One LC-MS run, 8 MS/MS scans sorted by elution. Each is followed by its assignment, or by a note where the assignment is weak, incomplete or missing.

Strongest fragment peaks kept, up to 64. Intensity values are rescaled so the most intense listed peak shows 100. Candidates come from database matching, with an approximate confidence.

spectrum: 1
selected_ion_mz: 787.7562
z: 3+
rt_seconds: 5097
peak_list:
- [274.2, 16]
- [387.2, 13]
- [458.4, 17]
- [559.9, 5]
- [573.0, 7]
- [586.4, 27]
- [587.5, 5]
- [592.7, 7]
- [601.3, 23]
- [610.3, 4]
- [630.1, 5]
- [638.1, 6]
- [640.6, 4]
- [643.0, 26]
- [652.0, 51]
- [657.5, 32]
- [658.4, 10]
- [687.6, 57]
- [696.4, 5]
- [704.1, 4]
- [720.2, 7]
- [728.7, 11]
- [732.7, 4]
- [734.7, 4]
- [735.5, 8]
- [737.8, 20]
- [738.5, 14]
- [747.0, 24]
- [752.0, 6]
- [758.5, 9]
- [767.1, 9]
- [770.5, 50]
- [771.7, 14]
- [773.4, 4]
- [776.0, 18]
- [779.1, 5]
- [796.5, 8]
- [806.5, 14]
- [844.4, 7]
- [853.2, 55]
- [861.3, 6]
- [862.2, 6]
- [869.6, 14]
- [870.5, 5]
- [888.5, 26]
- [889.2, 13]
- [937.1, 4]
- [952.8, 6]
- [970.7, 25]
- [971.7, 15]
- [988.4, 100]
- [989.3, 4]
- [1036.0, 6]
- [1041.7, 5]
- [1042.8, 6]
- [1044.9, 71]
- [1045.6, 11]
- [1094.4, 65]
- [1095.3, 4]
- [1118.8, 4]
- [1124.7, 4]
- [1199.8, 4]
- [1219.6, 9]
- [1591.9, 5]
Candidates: no confident match

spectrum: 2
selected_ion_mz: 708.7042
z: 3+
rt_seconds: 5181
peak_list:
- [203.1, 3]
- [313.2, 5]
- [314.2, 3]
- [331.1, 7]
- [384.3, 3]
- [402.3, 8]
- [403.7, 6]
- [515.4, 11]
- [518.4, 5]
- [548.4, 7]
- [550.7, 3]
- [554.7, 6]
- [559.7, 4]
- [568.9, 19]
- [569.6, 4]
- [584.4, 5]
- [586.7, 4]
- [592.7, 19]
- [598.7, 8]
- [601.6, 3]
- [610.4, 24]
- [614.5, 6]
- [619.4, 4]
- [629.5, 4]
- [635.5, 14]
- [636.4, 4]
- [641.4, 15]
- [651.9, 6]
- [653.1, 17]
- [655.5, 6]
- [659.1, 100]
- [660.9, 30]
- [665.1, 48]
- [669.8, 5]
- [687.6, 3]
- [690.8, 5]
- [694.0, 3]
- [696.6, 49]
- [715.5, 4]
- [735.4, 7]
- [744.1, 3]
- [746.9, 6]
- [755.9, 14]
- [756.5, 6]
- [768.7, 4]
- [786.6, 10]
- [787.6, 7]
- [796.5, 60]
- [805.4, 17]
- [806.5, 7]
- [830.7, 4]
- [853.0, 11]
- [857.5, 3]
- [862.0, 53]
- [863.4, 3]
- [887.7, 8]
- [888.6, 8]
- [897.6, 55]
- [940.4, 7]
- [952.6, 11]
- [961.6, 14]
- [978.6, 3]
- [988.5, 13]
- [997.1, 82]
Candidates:
- (tmtpro)-TDDVAGDGTTTATVLAQAL (prob. 90%)
Formula: C83[13C]7H151N21[15N]2O35
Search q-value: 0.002
From protein: Chaperonin GroEL (groL, A0A5P2AT64)
Organism: Streptomyces venezuelae
Assignments: y2 +AL (203.1), y4 +AQ (402.3), y5 +L (515.4), y6 +V (614.5), y7 +T (715.5), y8 +A (786.6), y9 +T (887.7), b4 (735.4), b7 +AGD (978.6), b9^2+ +GT (568.9), b13^2+ (755.9), b14^2+ +V (805.4), b15^2+ +L (862.0), b16^2+ +A (897.6), b17^2+ +Q (961.6), b18^2+ +A (997.1), y3-18 (313.2), y4-18 (384.3), b10-18^2+ (610.4), b11-18^2+ (660.9), b12-18^2+ (696.6), b14-18^2+ (796.5), b15-18^2+ (853.0), b17-18^2+ (952.6)

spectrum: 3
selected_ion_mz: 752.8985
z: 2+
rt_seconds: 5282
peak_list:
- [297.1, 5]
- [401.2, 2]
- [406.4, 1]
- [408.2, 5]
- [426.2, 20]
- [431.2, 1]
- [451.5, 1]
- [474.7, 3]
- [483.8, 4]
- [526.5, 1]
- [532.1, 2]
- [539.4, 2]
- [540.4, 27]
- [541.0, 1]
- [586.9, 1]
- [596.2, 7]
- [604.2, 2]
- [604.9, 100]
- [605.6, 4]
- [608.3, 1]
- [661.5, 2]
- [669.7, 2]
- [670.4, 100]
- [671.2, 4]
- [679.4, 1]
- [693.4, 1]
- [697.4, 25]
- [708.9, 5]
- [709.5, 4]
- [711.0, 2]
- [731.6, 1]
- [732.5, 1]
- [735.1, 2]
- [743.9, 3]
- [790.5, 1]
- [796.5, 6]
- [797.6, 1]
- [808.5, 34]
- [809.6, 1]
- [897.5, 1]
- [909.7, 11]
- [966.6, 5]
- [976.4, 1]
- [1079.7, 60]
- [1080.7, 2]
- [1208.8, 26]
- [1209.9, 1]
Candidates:
- (tmtpro)-TTTTVTGIEMF (prob. 99%)
Formula: C60[13C]7H110N12[15N]2O22S
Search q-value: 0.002
From protein: Elongation factor Tu (tuf, A0A5P2BKF2)
Organism: Streptomyces venezuelae
Assignments: y2 +MF (297.1), y3 +E (426.2), y6 +TGI (697.4), y7 +V (796.5), b4 (709.5), b5 +V (808.5), b6 +T (909.7), b7 +G (966.6), b8 +I (1079.7), b9 +E (1208.8), y3-18 (408.2), prec-18^2+ (743.9), y7 iso1 (797.6), b5 iso1 (809.6), b8 iso1 (1080.7), b9 iso1 (1209.9)

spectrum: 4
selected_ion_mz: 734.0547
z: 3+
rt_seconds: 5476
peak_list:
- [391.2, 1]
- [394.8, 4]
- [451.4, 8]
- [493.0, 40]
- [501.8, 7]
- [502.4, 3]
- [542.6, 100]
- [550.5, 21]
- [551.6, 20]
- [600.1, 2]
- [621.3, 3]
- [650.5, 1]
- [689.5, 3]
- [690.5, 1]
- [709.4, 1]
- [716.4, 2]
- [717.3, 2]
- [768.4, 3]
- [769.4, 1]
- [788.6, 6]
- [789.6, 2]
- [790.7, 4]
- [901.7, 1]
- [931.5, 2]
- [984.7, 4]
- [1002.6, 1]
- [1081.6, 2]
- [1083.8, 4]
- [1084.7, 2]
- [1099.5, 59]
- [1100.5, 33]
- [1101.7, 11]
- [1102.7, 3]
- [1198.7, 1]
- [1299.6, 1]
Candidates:
- (tmtpro)-VVDAVITVPAYFN(deam)DSER (prob. 95%)
Formula: C93[13C]7H155N21[15N]2O32
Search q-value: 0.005
From protein: Chaperone protein DnaK (dnaK, A0A5P2ATA7)
Organism: Streptomyces venezuelae
Assignments: y3 +SER (391.2), y5 +N(deam)D (621.3), y6 +F (768.4), y8^2+ +AY (501.8), y9 +P (1099.5), y9^2+ (550.5), y11 +TV (1299.6), b4 (689.5), b5 +V (788.6), b5^2+ (394.8), b6 +I (901.7), b6^2+ (451.4), b11^2+ (717.3), b12^2+ +F (790.7), b7-18 (984.7), b8-18 (1083.8), b8-18^2+ (542.6), b4 iso1 (690.5), y6 iso1 (769.4), b5 iso1 (789.6), b8-18 iso1 (1084.7), y9 iso1 (1100.5)

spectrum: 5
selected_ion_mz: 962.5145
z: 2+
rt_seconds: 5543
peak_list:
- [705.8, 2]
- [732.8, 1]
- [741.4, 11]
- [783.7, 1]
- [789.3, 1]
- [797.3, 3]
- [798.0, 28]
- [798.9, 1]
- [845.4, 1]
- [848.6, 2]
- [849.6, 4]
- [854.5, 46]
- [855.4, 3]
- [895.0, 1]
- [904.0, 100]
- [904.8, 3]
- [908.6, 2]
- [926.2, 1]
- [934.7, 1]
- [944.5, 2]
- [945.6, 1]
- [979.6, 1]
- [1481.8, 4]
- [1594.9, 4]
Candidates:
- (tmtpro)-NM(ox)ITGAAQMDGAILVV (prob. 90%)
Formula: C76[13C]7H143N19[15N]2O26S2
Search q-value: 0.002
From protein: Elongation factor Tu (tuf, A0A5P2BKF2)
Organism: Streptomyces venezuelae
Assignments: b6 (908.6), b7 +A (979.6), b12 (1481.8), b12^2+ (741.4), b13 +I (1594.9), b13^2+ (798.0)

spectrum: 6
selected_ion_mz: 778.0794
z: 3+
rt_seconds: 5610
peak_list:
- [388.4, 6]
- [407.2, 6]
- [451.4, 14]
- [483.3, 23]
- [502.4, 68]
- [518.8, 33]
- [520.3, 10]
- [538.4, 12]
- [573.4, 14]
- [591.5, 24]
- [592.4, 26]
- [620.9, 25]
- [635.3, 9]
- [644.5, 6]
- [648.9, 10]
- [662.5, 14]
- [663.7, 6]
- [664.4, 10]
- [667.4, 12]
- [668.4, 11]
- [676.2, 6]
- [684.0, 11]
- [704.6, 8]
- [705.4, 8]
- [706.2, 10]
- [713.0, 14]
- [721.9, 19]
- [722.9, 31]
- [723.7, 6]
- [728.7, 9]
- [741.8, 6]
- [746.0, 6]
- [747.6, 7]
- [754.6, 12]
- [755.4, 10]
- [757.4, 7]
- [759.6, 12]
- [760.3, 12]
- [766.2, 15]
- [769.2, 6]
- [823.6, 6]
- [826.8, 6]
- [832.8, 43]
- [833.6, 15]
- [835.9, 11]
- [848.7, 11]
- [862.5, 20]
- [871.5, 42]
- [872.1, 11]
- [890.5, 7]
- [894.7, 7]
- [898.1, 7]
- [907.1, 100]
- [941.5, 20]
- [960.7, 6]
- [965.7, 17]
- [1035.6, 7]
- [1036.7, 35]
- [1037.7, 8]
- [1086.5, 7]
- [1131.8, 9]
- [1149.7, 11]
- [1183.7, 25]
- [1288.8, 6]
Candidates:
- (tmtpro)-ELEAFAAFGSDLDAAS(-h2o)K(tmtpro) (prob. 85%)
Formula: C93[13C]14H164N20[15N]4O33
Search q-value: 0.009
From protein: ATP synthase subunit alpha (atpA, A0A5P2ANE4)
Organism: Streptomyces venezuelae
Assignments: y1 +K(tmtpro) (451.4), y2 +S(-h2o) (520.3), y3 +A (591.5), y4 +A (662.5), y6 +LD (890.5), y9 +GSD (1149.7), y10^2+ +F (648.9), b4 (747.6), b5 +F (894.7), b6 +A (965.7), b7 +A (1036.7), b7^2+ (518.8), b8 +F (1183.7), b8^2+ (592.4), b9^2+ +G (620.9), b10^2+ +S (664.4), b11^2+ +D (721.9), b13^2+ +LD (835.9), b14^2+ +A (871.5), b15^2+ +A (907.1), y2-18 (502.4), y3-18 (573.4), y4-18 (644.5), b11-18^2+ (713.0), b14-18^2+ (862.5), b15-18^2+ (898.1), y4 iso1 (663.7), b7 iso1 (1037.7)

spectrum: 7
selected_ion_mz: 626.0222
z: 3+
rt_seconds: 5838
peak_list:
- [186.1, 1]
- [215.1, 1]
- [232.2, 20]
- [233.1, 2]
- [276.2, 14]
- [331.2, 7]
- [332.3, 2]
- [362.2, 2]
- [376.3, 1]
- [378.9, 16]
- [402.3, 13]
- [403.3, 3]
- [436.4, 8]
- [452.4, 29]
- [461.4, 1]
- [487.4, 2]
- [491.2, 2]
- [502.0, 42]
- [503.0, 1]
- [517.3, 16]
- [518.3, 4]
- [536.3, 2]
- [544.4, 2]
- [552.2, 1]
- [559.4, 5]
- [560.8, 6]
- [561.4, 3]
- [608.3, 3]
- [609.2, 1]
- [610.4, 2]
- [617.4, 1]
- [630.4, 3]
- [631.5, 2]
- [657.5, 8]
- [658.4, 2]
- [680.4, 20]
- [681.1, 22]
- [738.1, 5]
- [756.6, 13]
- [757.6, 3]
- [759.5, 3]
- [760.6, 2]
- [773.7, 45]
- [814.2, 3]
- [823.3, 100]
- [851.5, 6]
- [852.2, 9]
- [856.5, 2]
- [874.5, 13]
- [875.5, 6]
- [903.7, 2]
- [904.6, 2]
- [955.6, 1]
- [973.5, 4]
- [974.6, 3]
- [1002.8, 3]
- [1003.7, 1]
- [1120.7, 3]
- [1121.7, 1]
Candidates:
- (tmtpro)-APAIVFVDEIDAVGR (prob. 99%)
Formula: C79[13C]7H139N19[15N]2O25
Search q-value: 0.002
From protein: ATP-dependent zinc metalloprotease FtsH (ftsH, A0A5P2D8G9)
Organism: Streptomyces venezuelae
Assignments: y2 +GR (232.2), y3 +V (331.2), y4 +A (402.3), y5 +D (517.3), y6 +I (630.4), y7 +E (759.5), y8 +D (874.5), y9 +V (973.5), y9^2+ (487.4), y10 +F (1120.7), y10^2+ (560.8), b1 +(tmtpro)-A (376.3), b3 +PA (544.4), b4 +I (657.5), b5 +V (756.6), b5^2+ (378.9), b6 +F (903.7), b6^2+ (452.4), b7 +V (1002.8), b7^2+ (502.0), b8^2+ +D (559.4), b10^2+ +EI (680.4), b11^2+ +D (738.1), b12^2+ +A (773.7), b13^2+ +V (823.3), b14^2+ +G (851.5), y8-18 (856.5), b13-18^2+ (814.2), y4 iso1 (403.3), y5 iso1 (518.3), b4 iso1 (658.4), b5 iso1 (757.6), y7 iso1 (760.6), y8 iso1 (875.5), b6 iso1 (904.6), b7 iso1 (1003.7), y10 iso1 (1121.7)

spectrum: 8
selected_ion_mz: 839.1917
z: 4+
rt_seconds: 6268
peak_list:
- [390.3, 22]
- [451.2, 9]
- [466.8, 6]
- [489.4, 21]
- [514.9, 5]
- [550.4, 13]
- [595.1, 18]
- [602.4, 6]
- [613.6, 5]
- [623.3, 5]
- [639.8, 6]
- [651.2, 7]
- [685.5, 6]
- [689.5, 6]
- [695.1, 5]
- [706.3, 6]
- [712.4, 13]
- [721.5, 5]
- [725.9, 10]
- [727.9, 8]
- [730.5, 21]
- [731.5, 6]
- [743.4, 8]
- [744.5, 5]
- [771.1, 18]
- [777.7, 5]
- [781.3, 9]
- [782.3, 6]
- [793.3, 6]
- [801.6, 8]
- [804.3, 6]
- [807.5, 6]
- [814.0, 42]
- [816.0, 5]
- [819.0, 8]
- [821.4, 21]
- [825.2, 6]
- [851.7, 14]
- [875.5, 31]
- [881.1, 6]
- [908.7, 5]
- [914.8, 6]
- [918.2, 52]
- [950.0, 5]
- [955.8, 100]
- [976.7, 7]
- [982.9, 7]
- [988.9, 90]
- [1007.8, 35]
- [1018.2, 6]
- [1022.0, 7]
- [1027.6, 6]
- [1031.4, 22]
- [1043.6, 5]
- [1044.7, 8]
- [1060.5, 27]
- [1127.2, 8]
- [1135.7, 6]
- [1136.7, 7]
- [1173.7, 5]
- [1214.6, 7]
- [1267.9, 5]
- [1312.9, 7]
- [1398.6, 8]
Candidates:
- (tmtpro)-FGVQSEEGIHVVHDLTQEELAQLVGASR with an M+1 precursor (prob. 98%)
Formula: C140[13C]7H235N39[15N]2O48
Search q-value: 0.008
Assignments: y4 (390.3), y5 +V (489.4), y6 +L (602.4), y7 +Q (730.5), y8 +A (801.6), y9 +L (914.8), y10 +E (1043.6), y21^2+ (1136.7), b15^2+ (976.7), b18^3+ +TQE (771.1), b19^3+ +E (814.0), b20^3+ +L (851.7), b21^3+ +A (875.5), b22^3+ +Q (918.2), b23^3+ +L (955.8), b24^3+ +V (988.9), b25^3+ +G (1007.8), b26^3+ +A (1031.4), b27^3+ +S (1060.5), y7-18 (712.4), y7 iso1 (731.5)

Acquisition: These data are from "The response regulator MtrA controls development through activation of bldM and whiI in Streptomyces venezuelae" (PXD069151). The sample comes from Streptomyces venezuelae. The study asks how the response regulator MtrA controls development in Streptomyces venezuelae, whose deletion mutant is bald on R2YE but sporulates on MYM agar. Wild-type and mtrA deletion strains were grown on MYM or R2YE (without glucose) agar and compared by TMT-multiplexed proteomics. Experimental condition: strain: NRRL B-65442; material: mycelium from agar colonies; time: 5 days; mixed channels: wild type and mtrA deletion, each on MYM agar and R2YE agar; genome: NZ_CP018074.1. The proteins had been digested by trypsin. Acquisition: CID on Orbitrap Eclipse. The fragment scans are low resolution (about ±0.5 m/z).